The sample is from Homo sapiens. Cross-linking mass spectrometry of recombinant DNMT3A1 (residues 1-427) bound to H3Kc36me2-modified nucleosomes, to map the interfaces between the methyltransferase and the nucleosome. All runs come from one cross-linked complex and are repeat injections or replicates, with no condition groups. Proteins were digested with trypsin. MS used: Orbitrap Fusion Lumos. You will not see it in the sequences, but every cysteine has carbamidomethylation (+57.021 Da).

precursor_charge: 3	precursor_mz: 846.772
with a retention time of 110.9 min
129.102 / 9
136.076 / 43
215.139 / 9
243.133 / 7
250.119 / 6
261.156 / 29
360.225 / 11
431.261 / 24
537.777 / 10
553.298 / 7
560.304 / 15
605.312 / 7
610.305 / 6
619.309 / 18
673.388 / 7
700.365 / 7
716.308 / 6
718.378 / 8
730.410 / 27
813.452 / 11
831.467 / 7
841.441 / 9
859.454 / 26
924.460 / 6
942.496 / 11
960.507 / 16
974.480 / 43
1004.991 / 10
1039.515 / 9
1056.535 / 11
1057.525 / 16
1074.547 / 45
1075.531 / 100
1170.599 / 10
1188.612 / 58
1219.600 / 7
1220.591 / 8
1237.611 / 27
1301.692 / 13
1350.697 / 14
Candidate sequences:
* ELAKEFLENYLLTDEGLEAVNK	very high
Modifications: none; Calculated monoisotopic mass: 2537.2901 Da; Intensity explained: 95%; Backbone bonds with an ion: 16 of 21; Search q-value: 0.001; From protein: Maltose/maltodextrin-binding periplasmic protein (malE, P0AEX9); Residues: 300-321; Species: Escherichia coli
Annotated peaks: 261.156 y2; 360.225 y3; 431.261 y4; 560.304 y5; 673.388 y6; 730.410 y7; 859.454 y8; 974.480 y9; 1075.531 y10; 1188.612 y11; 1301.692 y12; 243.133 b2; 718.378 b6; 831.467 b7; 960.507 b8; 1074.547 b9; 537.777 b9^2; 1237.611 b10; 619.309 b10^2; 1350.697 b11; 129.102 y1-H2O; 841.441 y8-H2O; 1170.599 y11-H2O; 553.298 b5-H2O; 700.365 b6-H2O; 813.452 b7-H2O; 942.496 b8-H2O; 1056.535 b9-H2O; 1057.525 b9-NH3; 1219.600 b10-H2O; 1220.591 b10-NH3; 610.305 b10-H2O^2; 924.460 b16-H2O^2; 215.139 a2; 136.076 Imm-Y